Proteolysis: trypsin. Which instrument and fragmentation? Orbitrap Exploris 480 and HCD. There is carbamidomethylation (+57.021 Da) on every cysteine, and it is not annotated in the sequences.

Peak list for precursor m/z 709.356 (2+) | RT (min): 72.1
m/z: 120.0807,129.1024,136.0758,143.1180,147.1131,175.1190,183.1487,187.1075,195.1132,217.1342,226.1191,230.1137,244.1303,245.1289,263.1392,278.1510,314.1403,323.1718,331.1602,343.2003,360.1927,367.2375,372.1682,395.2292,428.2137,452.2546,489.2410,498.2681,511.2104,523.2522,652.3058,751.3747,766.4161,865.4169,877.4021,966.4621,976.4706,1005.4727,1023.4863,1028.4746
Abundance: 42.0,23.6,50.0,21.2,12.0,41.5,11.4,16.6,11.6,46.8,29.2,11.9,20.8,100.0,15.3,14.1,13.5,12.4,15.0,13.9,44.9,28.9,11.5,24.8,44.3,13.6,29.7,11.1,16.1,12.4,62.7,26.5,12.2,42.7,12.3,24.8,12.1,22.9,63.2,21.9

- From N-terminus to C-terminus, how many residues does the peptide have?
  13 residues in total.

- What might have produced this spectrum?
  [Gln->pyro-Glu]-QLGLGTNVYNAER (firm)

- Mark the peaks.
  175.1190: y1 +R; 489.2410: y4 +NAE; 652.3058: y5 +Y; 751.3747: y6 +V; 865.4169: y7 +N; 966.4621: y8 +T; 1023.4863: y9 +G; 395.2292: b4; 452.2546: b5 +G; 766.4161: b8 +TNV; 1005.4727: y9-H2O; 136.0758: Imm-Y